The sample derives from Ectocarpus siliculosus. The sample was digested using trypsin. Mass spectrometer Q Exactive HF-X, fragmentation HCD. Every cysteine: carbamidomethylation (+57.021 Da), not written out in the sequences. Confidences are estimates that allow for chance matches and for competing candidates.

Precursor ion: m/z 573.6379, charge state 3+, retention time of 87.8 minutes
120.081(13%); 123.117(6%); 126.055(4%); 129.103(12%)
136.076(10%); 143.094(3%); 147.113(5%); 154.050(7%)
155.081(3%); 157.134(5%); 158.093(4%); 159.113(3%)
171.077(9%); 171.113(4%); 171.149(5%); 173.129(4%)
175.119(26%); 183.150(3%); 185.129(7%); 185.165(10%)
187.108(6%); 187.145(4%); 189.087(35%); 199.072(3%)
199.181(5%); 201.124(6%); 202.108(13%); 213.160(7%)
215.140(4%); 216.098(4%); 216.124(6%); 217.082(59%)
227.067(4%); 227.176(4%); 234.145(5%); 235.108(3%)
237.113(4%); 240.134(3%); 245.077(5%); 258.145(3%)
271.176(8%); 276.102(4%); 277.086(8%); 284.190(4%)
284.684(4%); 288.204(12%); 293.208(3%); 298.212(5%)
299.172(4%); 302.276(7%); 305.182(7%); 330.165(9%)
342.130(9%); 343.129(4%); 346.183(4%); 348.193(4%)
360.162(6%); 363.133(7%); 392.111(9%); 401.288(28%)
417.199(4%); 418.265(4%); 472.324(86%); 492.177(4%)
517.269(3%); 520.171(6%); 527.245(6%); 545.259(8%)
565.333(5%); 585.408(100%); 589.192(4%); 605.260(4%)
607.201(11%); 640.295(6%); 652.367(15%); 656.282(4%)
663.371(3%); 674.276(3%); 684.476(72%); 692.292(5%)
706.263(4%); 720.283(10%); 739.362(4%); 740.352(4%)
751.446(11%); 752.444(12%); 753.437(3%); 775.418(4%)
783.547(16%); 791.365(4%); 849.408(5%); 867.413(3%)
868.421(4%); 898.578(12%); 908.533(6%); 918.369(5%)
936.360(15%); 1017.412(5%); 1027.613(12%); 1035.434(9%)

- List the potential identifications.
  SELSGAM[+15.9949]EDVVLALIR
Est. probability: 99%

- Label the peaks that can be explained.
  [(585.408, "y5"), (472.324, "y4"), (684.476, "y6"), (217.082, "b2"), (189.087, "a2"), (401.288, "y3"), (175.119, "y1"), (783.547, "y7"), (936.360, "b9"), (898.578, "y8"), (1027.613, "y9"), (288.204, "y2"), (185.165, "int. VL-CO"), (392.111, "int. M[+15.9949]ED"), (330.165, "b3"), (1035.434, "b10"), (545.259, "b6"), (271.176, "y2-NH3"), (277.086, "int. M[+15.9949]E"), (185.129, "int. LA"), (213.160, "int. VL"), (363.133, "int. SGAM[+15.9949]"), (527.245, "b6-H2O"), (201.124, "int. LS"), (245.077, "int. ED"), (692.292, "b7"), (1017.412, "b10-H2O"), (157.134, "int. LA-CO"), (199.181, "int. LI-CO"), (298.212, "int. LAL"), (276.102, "int. GAM[+15.9949]"), (158.093, "y1-NH3"), (227.176, "int. LI"), (227.067, "int. ED-H2O"), (417.199, "b4"), (216.098, "int. SGA"), (173.129, "int. LS-CO"), (258.145, "int. LSG"), (674.276, "b7-H2O"), (293.208, "y5^2"), (199.072, "b2-H2O"), (240.134, "int. LSG-H2O")]

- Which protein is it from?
  Annexin (Esi_0133_0048, D7FJE4), residues 503 to 518.

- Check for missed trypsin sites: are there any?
  No site was missed.